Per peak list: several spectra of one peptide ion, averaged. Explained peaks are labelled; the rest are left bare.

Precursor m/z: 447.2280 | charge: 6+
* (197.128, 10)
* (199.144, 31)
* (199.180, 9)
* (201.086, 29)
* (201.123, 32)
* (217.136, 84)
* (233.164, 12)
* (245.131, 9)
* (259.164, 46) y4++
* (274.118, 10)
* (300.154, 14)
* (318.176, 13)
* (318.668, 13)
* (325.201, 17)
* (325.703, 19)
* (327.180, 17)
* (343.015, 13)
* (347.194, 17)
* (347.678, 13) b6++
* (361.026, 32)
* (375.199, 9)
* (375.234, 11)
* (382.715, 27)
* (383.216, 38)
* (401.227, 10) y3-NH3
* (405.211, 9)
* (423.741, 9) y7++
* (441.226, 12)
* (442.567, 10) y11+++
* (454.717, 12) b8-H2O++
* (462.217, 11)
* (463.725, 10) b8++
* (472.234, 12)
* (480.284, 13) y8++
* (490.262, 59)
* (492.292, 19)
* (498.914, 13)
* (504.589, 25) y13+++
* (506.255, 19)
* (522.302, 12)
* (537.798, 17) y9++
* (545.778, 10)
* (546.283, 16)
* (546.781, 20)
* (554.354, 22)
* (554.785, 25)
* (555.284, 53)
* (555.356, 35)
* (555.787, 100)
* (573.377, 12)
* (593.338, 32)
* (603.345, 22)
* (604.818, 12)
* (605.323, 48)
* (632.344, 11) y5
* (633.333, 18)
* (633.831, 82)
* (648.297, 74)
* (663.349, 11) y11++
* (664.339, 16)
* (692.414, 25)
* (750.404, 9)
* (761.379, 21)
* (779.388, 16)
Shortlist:
#1 KLEEHGMTQLGENHDITLDVSRR, probability 0.90
Mods: none; Calculated mass: 2677.3242 Da; Species: Escherichia coli

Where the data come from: In terms of species, the sample is from Escherichia coli. Fragmentation technique: HCD.